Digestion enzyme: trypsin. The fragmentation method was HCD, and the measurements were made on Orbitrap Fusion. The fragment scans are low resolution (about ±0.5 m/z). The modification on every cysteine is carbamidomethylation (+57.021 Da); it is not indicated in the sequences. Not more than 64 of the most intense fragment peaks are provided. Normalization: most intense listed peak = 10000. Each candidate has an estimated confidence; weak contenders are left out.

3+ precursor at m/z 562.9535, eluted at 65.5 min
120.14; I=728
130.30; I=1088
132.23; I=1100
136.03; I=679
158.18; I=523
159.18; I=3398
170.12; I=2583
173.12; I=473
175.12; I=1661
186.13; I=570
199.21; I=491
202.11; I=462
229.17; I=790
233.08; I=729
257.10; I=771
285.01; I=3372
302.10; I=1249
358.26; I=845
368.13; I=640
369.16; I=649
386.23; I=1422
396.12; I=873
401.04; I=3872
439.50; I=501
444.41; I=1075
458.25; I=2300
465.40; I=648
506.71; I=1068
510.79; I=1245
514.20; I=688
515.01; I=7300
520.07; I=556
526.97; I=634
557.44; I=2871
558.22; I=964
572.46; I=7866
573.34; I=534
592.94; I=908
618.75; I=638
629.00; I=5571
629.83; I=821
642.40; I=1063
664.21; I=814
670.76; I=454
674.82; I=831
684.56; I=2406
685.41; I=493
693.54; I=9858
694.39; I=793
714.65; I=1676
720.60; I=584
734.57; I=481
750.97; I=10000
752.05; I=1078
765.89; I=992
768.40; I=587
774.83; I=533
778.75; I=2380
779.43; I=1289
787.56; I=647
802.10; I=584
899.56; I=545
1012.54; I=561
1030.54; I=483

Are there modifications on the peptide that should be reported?
No, there is none to report.

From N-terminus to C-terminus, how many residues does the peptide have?
Length: 14 residues.

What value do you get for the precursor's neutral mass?
1685.839 Da, the result of (m/z minus 1.00728) times 3.

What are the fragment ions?
y1 +R at 175.12, y7²⁺ at 401.04, y8²⁺ +D at 458.25, y9²⁺ +L at 515.01, y10²⁺ +D at 572.46, y11²⁺ +L at 629.00, y12²⁺ +E at 693.54, y13²⁺ +D at 750.97, b2 +WD at 302.10, y1-NH3 at 158.18, y3-H2O at 369.16, y12-H2O²⁺ at 684.56, y4 or b7²⁺ at 444.41, imm W at 159.18

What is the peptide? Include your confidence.
#1 WDELDLDREAGVIR [high, 99%]

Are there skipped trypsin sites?
1: after R8.